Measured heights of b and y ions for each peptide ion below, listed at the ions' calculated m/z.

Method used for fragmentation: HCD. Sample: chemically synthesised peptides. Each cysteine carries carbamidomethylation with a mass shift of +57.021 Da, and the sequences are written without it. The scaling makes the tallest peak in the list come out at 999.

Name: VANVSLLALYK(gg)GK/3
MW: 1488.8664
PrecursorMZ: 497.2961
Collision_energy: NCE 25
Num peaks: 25
147.113 30 y1
171.113 190 b2
204.134 160 y2
285.156 80 b3
305.171 80 y4(2+)
361.713 150 y5(2+)
384.224 50 b4
397.232 90 y6(2+)
446.272 310 y3
453.774 60 y7(2+)
471.256 50 b5
553.832 30 y9(2+)
584.340 240 b6
603.366 60 y10(2+)
609.336 999 y4
660.388 110 y11(2+)
695.906 100 y12(2+)
697.424 180 b7
722.420 589 y5
768.461 220 b8
793.457 689 y6
881.545 30 b9
906.541 200 y7
1019.625 40 y8
1106.657 120 y9

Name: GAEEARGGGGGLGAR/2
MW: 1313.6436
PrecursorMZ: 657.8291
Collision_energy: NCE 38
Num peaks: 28
129.066 310 b2
175.119 589 y1
246.156 30 y2
258.108 230 b3
303.178 90 y3
387.151 110 b4
416.262 30 y4
429.239 80 y10(2+)
450.202 30 b11(2+)
458.188 30 b5
464.757 799 y11(2+)
473.283 40 y5
529.279 350 y12(2+)
530.305 60 y6
587.326 130 y7
593.800 40 y13(2+)
614.289 150 b6
629.318 30 y14(2+)
644.347 210 y8
671.311 20 b7
701.369 999 y9
728.332 20 b8
785.354 30 b9
842.375 50 b10
899.397 280 b11
1012.481 150 b12
1069.502 200 b13
1140.539 120 b14

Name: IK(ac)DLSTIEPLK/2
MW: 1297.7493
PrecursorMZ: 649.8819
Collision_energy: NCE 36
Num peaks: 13
147.113 300 y1
260.197 140 y2
284.197 330 b2
357.250 999 y3
399.224 420 b3
486.292 170 y4
593.340 20 y10(2+)
599.376 30 y5
700.424 110 y6
787.456 350 y7
900.540 230 y8
1015.567 739 y9
1185.672 170 y10

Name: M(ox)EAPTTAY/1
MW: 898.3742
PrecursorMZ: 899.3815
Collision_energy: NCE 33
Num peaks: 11
182.081 90 y1
253.118 80 y2
277.085 649 b2
348.122 999 b3
354.166 150 y3
455.214 70 y4
546.223 30 b5
552.266 749 y5
623.304 80 y6
647.271 60 b6
718.308 60 b7

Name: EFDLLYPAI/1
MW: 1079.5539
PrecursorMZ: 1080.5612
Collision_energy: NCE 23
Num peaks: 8
300.192 300 y3
392.145 40 b3
463.255 410 y4
505.229 110 b4
618.313 470 b5
781.377 999 b6
878.429 50 b7
949.467 50 b8

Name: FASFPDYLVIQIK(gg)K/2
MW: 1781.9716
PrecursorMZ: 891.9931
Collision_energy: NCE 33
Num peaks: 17
147.113 80 y1
219.113 519 b2
306.145 549 b3
389.251 330 y2
453.213 20 b4
502.335 250 y3
630.393 290 y4
665.890 230 y10(2+)
739.424 50 y11(2+)
743.477 490 y5
842.546 380 y6
955.630 220 y7
1118.693 170 y8
1233.720 120 y9
1330.773 999 y10
1477.841 50 y11
1564.873 30 y12

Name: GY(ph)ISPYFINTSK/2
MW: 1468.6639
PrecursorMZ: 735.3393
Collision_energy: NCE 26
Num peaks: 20
147.113 20 y1
234.145 40 y2
301.058 729 b2
335.193 30 y3
414.142 460 b3
449.235 130 y4
485.256 130 y8(2+)
501.174 310 b4
528.772 10 y9(2+)
562.320 110 y5
598.227 20 b5
706.828 40 y11(2+)
709.388 90 y6
761.291 30 b6
872.451 60 y7
908.359 50 b7
969.504 999 y8
1021.443 20 b8
1056.536 589 y9
1169.620 150 y10

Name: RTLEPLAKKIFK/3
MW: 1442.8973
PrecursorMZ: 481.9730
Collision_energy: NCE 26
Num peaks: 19
147.113 274 y1
294.181 98 y2
299.171 137 b5(2+)
355.713 59 b6(2+)
367.750 98 y6(2+)
371.240 157 b3
407.265 59 y3
472.818 548 y8(2+)
500.283 999 b4
519.327 118 b9(2+)
535.360 118 y4
575.869 176 b10(2+)
597.336 78 b5
649.403 372 b11(2+)
663.455 98 y5
710.420 235 b6
734.492 274 y6
781.457 157 b7
847.576 78 y7

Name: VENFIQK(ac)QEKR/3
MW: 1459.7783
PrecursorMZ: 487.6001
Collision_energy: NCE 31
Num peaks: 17
175.119 260 y1
229.118 500 b2
303.214 300 y2
343.161 90 b3
365.714 70 y5(2+)
429.743 250 y6(2+)
432.257 140 y3
486.285 519 y7(2+)
490.230 10 b4
559.819 490 y8(2+)
560.315 559 y4
616.841 839 y9(2+)
681.362 500 y10(2+)
730.421 569 y5
858.479 999 y6
971.563 480 y7
1118.632 60 y8

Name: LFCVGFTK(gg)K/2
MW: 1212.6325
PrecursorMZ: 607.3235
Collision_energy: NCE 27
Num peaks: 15
147.113 90 y1
261.160 270 b2
389.251 70 y2
421.190 430 b3
477.247 350 y7(2+)
490.298 130 y3
520.259 40 b4
550.781 240 y8(2+)
577.280 20 b5
637.367 150 y4
694.388 999 y5
724.349 20 b6
793.457 490 y6
953.487 859 y7
1100.556 100 y8

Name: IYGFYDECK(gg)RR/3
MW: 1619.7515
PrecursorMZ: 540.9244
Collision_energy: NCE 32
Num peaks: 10
175.119 40 y1
277.155 60 b2
334.176 10 b3
367.198 30 y4(2+)
431.719 140 y5(2+)
489.233 20 y6(2+)
570.764 70 y7(2+)
644.308 60 b5
672.809 999 y9(2+)
754.341 639 y10(2+)